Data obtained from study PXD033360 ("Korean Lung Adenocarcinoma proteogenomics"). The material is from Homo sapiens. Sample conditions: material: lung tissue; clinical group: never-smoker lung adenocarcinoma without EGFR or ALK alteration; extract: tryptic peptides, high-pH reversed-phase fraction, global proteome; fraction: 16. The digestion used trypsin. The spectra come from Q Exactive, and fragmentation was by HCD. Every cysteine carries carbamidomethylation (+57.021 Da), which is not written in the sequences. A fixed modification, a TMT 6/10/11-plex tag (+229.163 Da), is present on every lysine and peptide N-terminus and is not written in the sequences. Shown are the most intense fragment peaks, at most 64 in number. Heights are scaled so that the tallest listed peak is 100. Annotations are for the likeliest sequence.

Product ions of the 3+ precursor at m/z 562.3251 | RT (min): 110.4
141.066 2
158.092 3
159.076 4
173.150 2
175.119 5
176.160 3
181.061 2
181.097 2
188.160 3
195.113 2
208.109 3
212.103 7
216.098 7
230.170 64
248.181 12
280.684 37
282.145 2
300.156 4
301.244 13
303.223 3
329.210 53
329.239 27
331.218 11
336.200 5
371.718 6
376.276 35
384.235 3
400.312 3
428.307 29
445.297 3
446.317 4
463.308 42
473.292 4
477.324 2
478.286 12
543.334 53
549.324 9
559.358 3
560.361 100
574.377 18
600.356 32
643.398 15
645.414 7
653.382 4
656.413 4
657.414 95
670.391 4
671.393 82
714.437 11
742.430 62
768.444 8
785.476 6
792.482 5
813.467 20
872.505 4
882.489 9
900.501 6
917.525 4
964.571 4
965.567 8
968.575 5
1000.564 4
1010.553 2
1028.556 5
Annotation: {"376.276": "y1 +K", "463.308": "y2 +S", "560.361": "y3 +P", "280.684": "y3++", "657.414": "y4 +P", "329.210": "y4++", "785.476": "y5 +Q", "872.505": "y6 +S", "329.239": "b1 +V", "428.307": "b2 +V", "543.334": "b3 +N(+0.98)", "600.356": "b4 +G", "671.393": "b5 +A", "742.430": "b6 +A", "813.467": "b7 +A", "900.501": "b8 +S", "1028.556": "b9 +Q", "445.297": "y2-H2O", "768.444": "y5-NH3", "384.235": "y5-H2O++", "653.382": "b5-H2O", "882.489": "b8-H2O", "1010.553": "b9-H2O", "301.244": "a1", "400.312": "a2", "643.398": "a5", "714.437": "a6", "1000.564": "a9", "141.066": "AS-H2O internal", "159.076": "AS internal", "195.113": "PP internal", "216.098": "SQ internal", "282.145": "PPS internal", "230.170": "cleaved tag"}
Peptide call: VVN(+0.98)GAAASQPPSK
Confidence: very strong
PTMs: deamidation on N3; Elemental formula: C68[13C]8H127N17[15N]2O23; Theoretical neutral mass: 1683.9561 Da; Mass error: -1.6 ppm; Cleavages seen: 12 of 12; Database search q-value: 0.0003; Neutral mass: 1683.953 Da